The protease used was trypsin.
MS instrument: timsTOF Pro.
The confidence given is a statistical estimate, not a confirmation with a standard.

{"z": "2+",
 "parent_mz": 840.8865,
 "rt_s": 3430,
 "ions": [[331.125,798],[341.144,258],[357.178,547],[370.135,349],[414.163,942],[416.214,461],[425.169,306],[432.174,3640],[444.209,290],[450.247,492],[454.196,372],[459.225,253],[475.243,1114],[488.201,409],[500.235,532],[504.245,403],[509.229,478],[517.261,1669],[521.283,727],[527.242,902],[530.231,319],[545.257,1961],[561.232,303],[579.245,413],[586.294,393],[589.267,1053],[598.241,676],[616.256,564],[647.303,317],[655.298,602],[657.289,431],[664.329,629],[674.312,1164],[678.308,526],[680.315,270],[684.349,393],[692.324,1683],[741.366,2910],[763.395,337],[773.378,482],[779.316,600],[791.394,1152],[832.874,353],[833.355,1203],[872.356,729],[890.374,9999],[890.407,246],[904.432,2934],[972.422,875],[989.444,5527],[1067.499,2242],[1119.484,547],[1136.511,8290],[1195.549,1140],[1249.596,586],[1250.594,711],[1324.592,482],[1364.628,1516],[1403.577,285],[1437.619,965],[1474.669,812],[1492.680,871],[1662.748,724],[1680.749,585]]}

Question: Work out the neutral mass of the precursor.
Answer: By the relation M = (m/z − 1.00728) × 2, M is 1679.758 Da.

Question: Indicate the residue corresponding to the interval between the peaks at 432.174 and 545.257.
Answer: A difference of 113.083 is observed; it matches leucine or isoleucine (L/I), residue mass 113.084.

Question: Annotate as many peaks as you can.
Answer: y3 +WNR (475.243) | y6 +NED (833.355) | y7 +G (890.374) | y8 +V (989.444) | y9 +F (1136.511) | y10 +I (1249.596) | y11 +D (1364.628) | y12 +Q (1492.680) | b4 (432.174) | b5 +I (545.257) | b6 +F (692.324) | b7 +V (791.394) | y7-18 (872.356) | y8-17 (972.422) | y9-17 (1119.484) | y12-18 (1474.669) | b4-18 (414.163) | b5-18 (527.242) | b6-18 (674.312) | b7-18 (773.378) | a5 (517.261) | a6 (664.329) | a7 (763.395) | internal SQD (331.125) | internal QDI (357.178) | internal SQDI (444.209) | internal QDIF (504.245) | y10 isotope (1250.594)

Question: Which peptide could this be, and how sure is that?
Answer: TSQDIFVGNEDWNR (99%)
Looks chimeric with: ASAEEQYYGYAGAFR, 2+, precursor 841.88. Ions: y4 (450.247) | b5 (488.201) | y5 (521.283) | b6 (616.256) | y6 (684.349) | y7 (741.366) | b7 (779.316) | y8 (904.432) | y9 (1067.499) | y10 (1195.549) | y11 (1324.592)